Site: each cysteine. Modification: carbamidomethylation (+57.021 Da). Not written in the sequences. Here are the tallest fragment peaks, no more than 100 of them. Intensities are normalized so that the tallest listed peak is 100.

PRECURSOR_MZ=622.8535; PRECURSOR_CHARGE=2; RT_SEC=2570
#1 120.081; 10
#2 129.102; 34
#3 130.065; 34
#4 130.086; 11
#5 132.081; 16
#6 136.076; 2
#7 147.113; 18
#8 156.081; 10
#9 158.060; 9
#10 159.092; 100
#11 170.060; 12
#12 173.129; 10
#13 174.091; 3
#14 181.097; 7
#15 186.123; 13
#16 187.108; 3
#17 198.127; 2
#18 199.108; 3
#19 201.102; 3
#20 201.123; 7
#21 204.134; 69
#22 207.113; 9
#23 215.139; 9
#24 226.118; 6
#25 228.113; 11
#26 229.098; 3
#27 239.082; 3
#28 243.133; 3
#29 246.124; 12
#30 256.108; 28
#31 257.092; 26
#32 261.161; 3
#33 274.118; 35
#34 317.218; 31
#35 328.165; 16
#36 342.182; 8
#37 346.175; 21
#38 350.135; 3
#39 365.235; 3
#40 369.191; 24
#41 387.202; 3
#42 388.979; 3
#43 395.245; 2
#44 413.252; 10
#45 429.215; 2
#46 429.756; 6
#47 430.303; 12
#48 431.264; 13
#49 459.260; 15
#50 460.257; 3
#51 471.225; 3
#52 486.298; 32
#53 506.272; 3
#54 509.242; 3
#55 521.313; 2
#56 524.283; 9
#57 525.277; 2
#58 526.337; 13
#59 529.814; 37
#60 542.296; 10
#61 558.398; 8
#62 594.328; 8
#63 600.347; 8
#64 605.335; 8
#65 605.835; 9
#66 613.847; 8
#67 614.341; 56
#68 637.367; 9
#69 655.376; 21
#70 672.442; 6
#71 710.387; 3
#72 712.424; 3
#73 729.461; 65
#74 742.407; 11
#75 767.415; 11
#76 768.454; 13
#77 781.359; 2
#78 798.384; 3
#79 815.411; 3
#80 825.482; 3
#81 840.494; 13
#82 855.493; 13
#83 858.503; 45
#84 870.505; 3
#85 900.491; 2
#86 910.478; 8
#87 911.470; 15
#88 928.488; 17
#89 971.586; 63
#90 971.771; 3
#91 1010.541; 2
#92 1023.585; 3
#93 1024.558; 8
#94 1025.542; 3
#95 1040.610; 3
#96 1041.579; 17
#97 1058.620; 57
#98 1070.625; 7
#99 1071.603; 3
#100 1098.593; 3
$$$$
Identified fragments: 147.113 (y1); 204.134 (y2); 317.218 (y3); 430.303 (y4); 558.398 (y5); 672.442 (y6); 729.461 (y7); 365.235 (y7^2); 858.503 (y8); 429.756 (y8^2); 971.586 (y9); 486.298 (y9^2); 1058.620 (y10); 529.814 (y10^2); 274.118 (b2); 387.202 (b3); 815.411 (b7); 928.488 (b8); 1041.579 (b9); 1098.593 (b10); 129.102 (y1-H2O); 130.086 (y1-NH3); 186.123 (y2-H2O); 187.108 (y2-NH3); 840.494 (y8-H2O); 1040.610 (y10-H2O); 256.108 (b2-H2O); 369.191 (b3-H2O); 798.384 (b7-NH3); 910.478 (b8-H2O); 911.470 (b8-NH3); 246.124 (a2); 900.491 (a8); 613.847 (precursor-H2O^2); 614.341 (precursor-NH3^2); 173.129 (internal SL-CO); 201.123 (internal SL); 215.139 (internal LE-CO); 243.133 (internal LE); 413.252 (internal GNKL); 159.092 (immonium W)
Call: WSLEGNKLIGK
Certainty: very high
Molecular formula: C57H93N15O16
Calculated monoisotopic mass: 1243.6925 Da
Precursor mass error: -0.0 ppm
Cleavages seen: 10 of 10
Organism: Homo sapiens
Stretches of unproven order: none

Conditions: The sample originates from Homo sapiens. Fragmentation: HCD.